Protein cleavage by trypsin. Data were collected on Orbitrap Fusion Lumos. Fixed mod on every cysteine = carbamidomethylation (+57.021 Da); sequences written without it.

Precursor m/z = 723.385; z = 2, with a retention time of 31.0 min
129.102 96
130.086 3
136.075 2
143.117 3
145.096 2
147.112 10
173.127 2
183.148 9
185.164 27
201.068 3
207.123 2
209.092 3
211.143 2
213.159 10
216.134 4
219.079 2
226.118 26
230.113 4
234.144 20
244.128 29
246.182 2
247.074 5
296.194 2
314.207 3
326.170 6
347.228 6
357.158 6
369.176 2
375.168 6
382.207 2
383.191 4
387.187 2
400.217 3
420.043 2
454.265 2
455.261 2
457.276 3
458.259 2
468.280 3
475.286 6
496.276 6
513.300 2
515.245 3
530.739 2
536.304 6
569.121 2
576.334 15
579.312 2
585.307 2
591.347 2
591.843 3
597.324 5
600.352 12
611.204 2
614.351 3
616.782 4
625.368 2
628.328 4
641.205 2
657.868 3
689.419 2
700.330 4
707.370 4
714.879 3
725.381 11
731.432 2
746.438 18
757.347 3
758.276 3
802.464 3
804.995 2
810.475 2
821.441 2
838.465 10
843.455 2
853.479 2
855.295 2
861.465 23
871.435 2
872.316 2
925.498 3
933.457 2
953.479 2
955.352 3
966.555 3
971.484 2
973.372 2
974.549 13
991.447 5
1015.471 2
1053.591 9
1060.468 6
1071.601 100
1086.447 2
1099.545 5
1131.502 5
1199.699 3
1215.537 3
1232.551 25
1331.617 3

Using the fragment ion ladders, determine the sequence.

The precursor m/z of 723.385 at charge 2+ translates to a neutral mass of 1444.755 Da.

Starting from water plus a proton (19.018), the y series reads from the C-terminus:
y1 147.112: +128.094 = K
y2 234.144: +87.032 = S
y3 347.228: +113.084 = L/I
y4 475.286: +128.058 = Q
y5 576.334: +101.048 = T
y6 689.419: +113.085 = L/I
y7 746.438: +57.019 = G
y8 861.465: +115.027 = a mass that would fit D
y9 974.549: +113.084 = L/I
y10 1071.601: +97.052 = P
y11 1199.699: +128.098 = K
The gap from the last y ion to the whole peptide (MH+) is 246.06, which corresponds to a gap that may be D + M (this step gives no order)

Reading the b ions from the N-terminus, with a proton (1.007) as the start:
b2 247.074: +246.067 = a gap that may be D + M (this step gives no order)
b3 375.168: +128.094 = K
b5 585.307: +210.139 = a gap that may be L/I + P (this step gives no order)
b6 700.330: +115.023 = a mass that would fit D
b7 757.347: +57.017 = G
b9 971.484: +214.137 = a gap that may be L/I + T (this step gives no order)
b10 1099.545: +128.061 = Q
Final b -> MH+ less water: 328.21 = an unread stretch

These steps get as far as {246.067}KPL{115.023}GLTQLSK, leaving the gaps open. Mass does not tell L from I, so L stands for either.

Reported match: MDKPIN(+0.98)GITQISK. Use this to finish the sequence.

246.067: MD, 246.067 by calculation
115.023: N(+0.98), 115.027 by calculation
Whole peptide: calculated 1444.760 Da, measured 1444.755.

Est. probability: 99%
Peak identities: y1+ (147.11) | y2+ (234.14) | y3+ (347.23) | y4+ (475.29) | y5+ (576.33) | y6+ (689.42) | y7+ (746.44) | y8+ (861.47) | y9+ (974.55) | y10+ (1071.60) | y10++ (536.30) | y11+ (1199.70) | y11++ (600.35) | y12++ (657.87) | b2+ (247.07) | b3+ (375.17) | b5+ (585.31) | b6+ (700.33) | b7+ (757.35) | b9+ (971.48) | b10+ (1099.55) | y1-H2O+ (129.10) | y1-NH3+ (130.09) | y2-H2O+ (216.13) | y4-H2O+ (457.28) | y4-NH3+ (458.26) | y8-H2O+ (843.46) | y10-H2O+ (1053.59) | y11-H2O++ (591.35) | y11-NH3++ (591.84) | b3-H2O+ (357.16) | b9-H2O+ (953.48) | a2+ (219.08) | precursor-NH3++ (714.88) | internal PI-CO (183.15) | internal PI (211.14) | internal TQ (230.11) | internal DK (244.13) | internal PIN(+0.98) (326.17) | internal PIN(+0.98)G (383.19) | internal N(+0.98)GIT (387.19) | internal GITQ (400.22) | internal DKPI (454.27) | internal PIN(+0.98)GI (496.28) | internal PIN(+0.98)GIT (597.32)